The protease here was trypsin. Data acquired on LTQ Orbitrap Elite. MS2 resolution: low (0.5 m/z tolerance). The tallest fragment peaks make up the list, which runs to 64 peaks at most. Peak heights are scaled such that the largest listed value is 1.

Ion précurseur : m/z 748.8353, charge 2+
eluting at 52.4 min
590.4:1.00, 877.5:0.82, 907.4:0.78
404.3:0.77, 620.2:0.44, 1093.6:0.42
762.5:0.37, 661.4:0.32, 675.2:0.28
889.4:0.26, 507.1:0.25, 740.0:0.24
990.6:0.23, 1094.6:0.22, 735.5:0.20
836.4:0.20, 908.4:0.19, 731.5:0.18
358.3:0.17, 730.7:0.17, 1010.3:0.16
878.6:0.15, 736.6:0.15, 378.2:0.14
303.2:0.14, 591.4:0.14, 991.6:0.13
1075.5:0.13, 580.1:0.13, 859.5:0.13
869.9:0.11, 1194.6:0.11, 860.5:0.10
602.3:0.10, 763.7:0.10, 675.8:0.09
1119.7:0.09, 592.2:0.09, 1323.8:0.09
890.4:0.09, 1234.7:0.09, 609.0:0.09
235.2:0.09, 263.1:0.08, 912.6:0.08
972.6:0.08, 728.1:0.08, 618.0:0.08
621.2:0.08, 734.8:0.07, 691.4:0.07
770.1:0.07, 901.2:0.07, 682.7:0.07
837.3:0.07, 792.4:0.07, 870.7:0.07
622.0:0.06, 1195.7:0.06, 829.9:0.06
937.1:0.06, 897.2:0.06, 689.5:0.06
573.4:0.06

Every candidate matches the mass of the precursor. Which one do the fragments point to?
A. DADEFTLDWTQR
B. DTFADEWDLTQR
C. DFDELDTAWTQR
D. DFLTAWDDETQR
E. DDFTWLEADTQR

Option C. How many b and y ions match? 9 for A, 5 for B, 20 for C, 10 for D and 9 for E.

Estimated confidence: very high, 99%
Matched peaks:
m/z 303.2: y2 +QR
m/z 404.3: y3 +T
m/z 590.4: y4 +W
m/z 661.4: y5 +A
m/z 762.5: y6 +T
m/z 877.5: y7 +D
m/z 990.6: y8 +L
m/z 1119.7: y9 +E
m/z 1234.7: y10 +D
m/z 618.0: y10(2+)
m/z 691.4: y11(2+) +F
m/z 263.1: b2 +DF
m/z 378.2: b3 +D
m/z 507.1: b4 +E
m/z 620.2: b5 +L
m/z 735.5: b6 +D
m/z 836.4: b7 +T
m/z 907.4: b8 +A
m/z 1093.6: b9 +W
m/z 1194.6: b10 +T
m/z 573.4: y4-NH3
m/z 972.6: y8-H2O
m/z 609.0: y10-H2O(2+)
m/z 602.3: b5-H2O
m/z 889.4: b8-H2O
m/z 1075.5: b9-H2O
m/z 235.2: a2
m/z 740.0: precursor-H2O(2+)
m/z 591.4: y4 M+1
m/z 621.2: b5 M+1
m/z 837.3: b7 M+1
m/z 878.6: y7 M+1
m/z 890.4: b8-H2O M+1
m/z 908.4: b8 M+1
m/z 991.6: y8 M+1
m/z 1094.6: b9 M+1
m/z 1195.7: b10 M+1